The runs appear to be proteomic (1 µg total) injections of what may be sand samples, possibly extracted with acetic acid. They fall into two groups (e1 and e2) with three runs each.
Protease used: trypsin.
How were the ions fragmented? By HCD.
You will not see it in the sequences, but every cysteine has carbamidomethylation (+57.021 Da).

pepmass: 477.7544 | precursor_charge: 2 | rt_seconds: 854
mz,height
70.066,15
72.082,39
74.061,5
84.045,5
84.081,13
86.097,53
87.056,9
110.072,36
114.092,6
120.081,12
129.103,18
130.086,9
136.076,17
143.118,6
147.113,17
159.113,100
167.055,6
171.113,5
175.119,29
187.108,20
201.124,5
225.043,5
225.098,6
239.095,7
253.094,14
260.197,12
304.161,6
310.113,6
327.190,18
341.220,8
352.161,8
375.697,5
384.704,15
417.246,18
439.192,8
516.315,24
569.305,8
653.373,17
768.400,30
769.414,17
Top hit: SVDHVLER [99%]
Theoretical neutral mass: 953.4930 Da | Mass error: +1.3 ppm | Bond coverage: 6 of 7 | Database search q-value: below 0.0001 | Order taken from the database: S1-V2
Labelled peaks:
m/z 72.082: imm V
m/z 84.045: imm E-18
m/z 86.097: imm L/I
m/z 110.072: imm H
m/z 159.113: a2
m/z 175.119: y1
m/z 187.108: b2
m/z 225.098: DH-28 internal
m/z 253.094: DH internal
m/z 304.161: y2
m/z 327.190: y5^2+
m/z 352.161: VDH internal
m/z 375.697: y6-18^2+
m/z 384.704: y6^2+
m/z 417.246: y3
m/z 439.192: b4
m/z 516.315: y4
m/z 653.373: y5
m/z 768.400: y6